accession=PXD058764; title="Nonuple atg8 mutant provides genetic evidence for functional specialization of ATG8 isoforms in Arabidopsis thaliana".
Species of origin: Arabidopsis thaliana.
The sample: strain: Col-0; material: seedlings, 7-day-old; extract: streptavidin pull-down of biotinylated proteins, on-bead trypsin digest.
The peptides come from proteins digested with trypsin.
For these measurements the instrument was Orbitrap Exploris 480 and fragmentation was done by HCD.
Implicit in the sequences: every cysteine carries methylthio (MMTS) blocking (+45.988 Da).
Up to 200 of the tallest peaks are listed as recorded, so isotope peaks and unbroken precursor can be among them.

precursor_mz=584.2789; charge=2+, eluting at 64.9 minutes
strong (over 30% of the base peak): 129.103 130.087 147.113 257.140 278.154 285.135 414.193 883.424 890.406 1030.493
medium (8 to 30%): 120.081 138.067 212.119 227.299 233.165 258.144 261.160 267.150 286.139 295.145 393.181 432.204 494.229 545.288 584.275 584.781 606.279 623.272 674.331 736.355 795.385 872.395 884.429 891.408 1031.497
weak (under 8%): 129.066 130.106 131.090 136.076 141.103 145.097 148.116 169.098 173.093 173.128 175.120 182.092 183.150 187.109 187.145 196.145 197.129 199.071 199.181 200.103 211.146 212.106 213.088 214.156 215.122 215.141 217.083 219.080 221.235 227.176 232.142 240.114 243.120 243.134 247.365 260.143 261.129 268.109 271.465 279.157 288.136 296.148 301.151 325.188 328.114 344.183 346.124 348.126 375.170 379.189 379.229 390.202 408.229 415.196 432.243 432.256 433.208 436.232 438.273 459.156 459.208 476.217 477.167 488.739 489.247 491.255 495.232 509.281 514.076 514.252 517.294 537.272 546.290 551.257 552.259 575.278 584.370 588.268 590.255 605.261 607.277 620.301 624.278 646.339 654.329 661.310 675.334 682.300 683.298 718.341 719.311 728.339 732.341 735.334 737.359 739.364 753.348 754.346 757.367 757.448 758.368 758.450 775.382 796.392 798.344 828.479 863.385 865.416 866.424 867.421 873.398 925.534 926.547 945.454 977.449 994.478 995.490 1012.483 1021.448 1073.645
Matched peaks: 147.113 is y1 +K, 278.154 is y2 +M, 393.181 is y3 +D, 494.229 is y4 +T, 623.272 is y5 +E, 736.355 is y6 +L, 883.424 is y7 +F, 1030.493 is y8 +F, 285.135 is b2 +HF, 432.204 is b3 +F, 545.288 is b4 +L, 674.331 is b5 +E, 775.382 is b6 +T, 890.406 is b7 +D, 1021.448 is b8 +M, 129.103 is y1-H2O, 130.087 is y1-NH3, 260.143 is y2-H2O, 261.129 is y2-NH3, 375.170 is y3-H2O, 476.217 is y4-H2O, 605.261 is y5-H2O, 718.341 is y6-H2O, 865.416 is y7-H2O, 1012.483 is y8-H2O, 414.193 is b3-H2O, 757.367 is b6-H2O, 379.189 is b6-H2O++, 872.395 is b7-H2O, 257.140 is a2, 517.294 is a4, 646.339 is a5, 575.278 is p-H2O++, 199.071 is int(TD-H2O), 215.141 is int(LE-CO), 217.083 is int(TD), 233.165 is int(FL-CO), 243.134 is int(LE), 261.160 is int(FL), 267.150 is int(FF-CO), 295.145 is int(FF), 328.114 is int(ETD-H2O), 344.183 is int(LET), 346.124 is int(ETD), 348.126 is int(TDM), 390.202 is int(FLE), 408.229 is int(FFL), 459.208 is int(LETD), 477.167 is int(ETDM), 537.272 is int(FFLE), 120.081 is immonium F, 130.106 is y1-H2O iso1, 131.090 is y1-NH3 iso1, 148.116 is y1 iso1, 258.144 is a2 iso1, 279.157 is y2 iso1, 286.139 is b2 iso1, 296.148 is int(FF) iso1, 415.196 is b3-H2O iso1, 433.208 is b3 iso1, 495.232 is y4 iso1, 546.290 is b4 iso1, 624.278 is y5 iso1, 675.334 is b5 iso1, 737.359 is y6 iso1, 758.368 is b6-H2O iso1, 873.398 is b7-H2O iso1, 884.429 is y7 iso1, 891.408 is b7 iso1, 1031.497 is y8 iso1
Plausible peptides:
1. HFFLETDMK, probability 99%
Mods: none | Chemical formula: C54H78N12O15S | Calculated monoisotopic mass: 1166.5430 Da | Mass error: +0.2 ppm | Explained intensity: 77% | Stretches of unproven order: none